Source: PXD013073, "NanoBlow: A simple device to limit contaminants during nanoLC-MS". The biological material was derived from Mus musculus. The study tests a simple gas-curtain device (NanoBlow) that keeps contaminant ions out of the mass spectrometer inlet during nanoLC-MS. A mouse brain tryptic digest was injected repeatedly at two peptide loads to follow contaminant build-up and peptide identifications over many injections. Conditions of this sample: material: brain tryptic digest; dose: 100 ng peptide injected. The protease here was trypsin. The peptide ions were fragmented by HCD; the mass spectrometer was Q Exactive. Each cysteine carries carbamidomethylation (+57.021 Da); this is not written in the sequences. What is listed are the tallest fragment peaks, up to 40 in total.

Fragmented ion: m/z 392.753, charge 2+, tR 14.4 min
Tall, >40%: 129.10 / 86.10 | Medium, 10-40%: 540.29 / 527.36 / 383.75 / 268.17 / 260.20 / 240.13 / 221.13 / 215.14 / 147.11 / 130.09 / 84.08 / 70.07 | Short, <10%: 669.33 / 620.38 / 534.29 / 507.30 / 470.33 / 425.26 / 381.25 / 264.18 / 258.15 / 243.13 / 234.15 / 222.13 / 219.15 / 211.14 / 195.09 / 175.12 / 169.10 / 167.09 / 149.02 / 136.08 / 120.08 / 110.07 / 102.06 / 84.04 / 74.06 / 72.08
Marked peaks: imm(P) at 70.07, imm(V) at 72.08, imm(E-18) at 84.04, imm(K-17) at 84.08, imm(L/I) at 86.10, a1 at 102.06, y1-18 at 129.10, y1-17 at 130.09, y1 at 147.11, int PA at 169.10, b2-18 at 240.13, b2 at 258.15, y2 at 260.20, y5(2+) at 264.18, int PAV at 268.17, int PAVL at 381.25, p-18(2+) at 383.75, b5-18 at 507.30, y5 at 527.36, b6-18 at 620.38
Peptide: EKPAVLK
Match confidence: likely, 80%
Observed mass: 783.491 Da